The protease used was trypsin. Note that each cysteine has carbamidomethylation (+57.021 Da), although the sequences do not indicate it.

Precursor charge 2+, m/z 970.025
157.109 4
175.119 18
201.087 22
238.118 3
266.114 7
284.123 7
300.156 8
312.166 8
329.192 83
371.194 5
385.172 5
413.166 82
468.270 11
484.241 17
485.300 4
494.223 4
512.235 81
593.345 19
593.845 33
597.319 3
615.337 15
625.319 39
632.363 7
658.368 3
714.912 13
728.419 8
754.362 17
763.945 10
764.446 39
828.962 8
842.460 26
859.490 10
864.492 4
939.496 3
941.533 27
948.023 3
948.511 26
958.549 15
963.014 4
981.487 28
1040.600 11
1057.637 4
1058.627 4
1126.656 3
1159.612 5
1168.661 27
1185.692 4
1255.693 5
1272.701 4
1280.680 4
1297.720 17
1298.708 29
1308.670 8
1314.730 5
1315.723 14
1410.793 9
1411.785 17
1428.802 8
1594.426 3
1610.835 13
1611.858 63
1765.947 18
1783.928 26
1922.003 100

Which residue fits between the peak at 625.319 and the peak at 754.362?
The step is 129.043; glutamate (E) has residue mass 129.043 and matches it.

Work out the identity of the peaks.
| m/z | ion |
|---|---|
| 175.119 | y1+ +R |
| 329.192 | y3+ +PG |
| 485.300 | y4+ +R |
| 632.363 | y5+ +F |
| 859.490 | y7+ +NI |
| 958.549 | y8+ +V |
| 1057.637 | y9+ +V |
| 1185.692 | y10+ +Q |
| 593.345 | y10++ |
| 1314.730 | y11+ +E |
| 763.945 | y13++ +VI |
| 284.123 | b3+ +(-17.03)-QTA |
| 413.166 | b4+ +E |
| 512.235 | b5+ +V |
| 625.319 | b6+ +I |
| 754.362 | b7+ +E |
| 981.487 | b9+ +QV |
| 1610.835 | b14+ |
| 157.109 | y1-H2O+ |
| 312.166 | y3-NH3+ |
| 468.270 | y4-NH3+ |
| 615.337 | y5-NH3+ |
| 728.419 | y6-NH3+ |
| 842.460 | y7-NH3+ |
| 941.533 | y8-NH3+ |
| 1040.600 | y9-NH3+ |
| 1168.661 | y10-NH3+ |
| 1297.720 | y11-NH3+ |
| 1410.793 | y12-NH3+ |
| 266.114 | b3-H2O+ |
| 494.223 | b5-H2O+ |
| 385.172 | a4+ |
| 484.241 | a5+ |
| 201.087 | AE internal |
| 300.156 | AEV internal |
| 371.194 | IEQ internal |

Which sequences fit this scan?
(-17.03)-QTAEVIEQVVNIFRPGR - confident, 99%

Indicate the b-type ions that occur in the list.
b3, b4, b5, b6, b7, b9 and b14.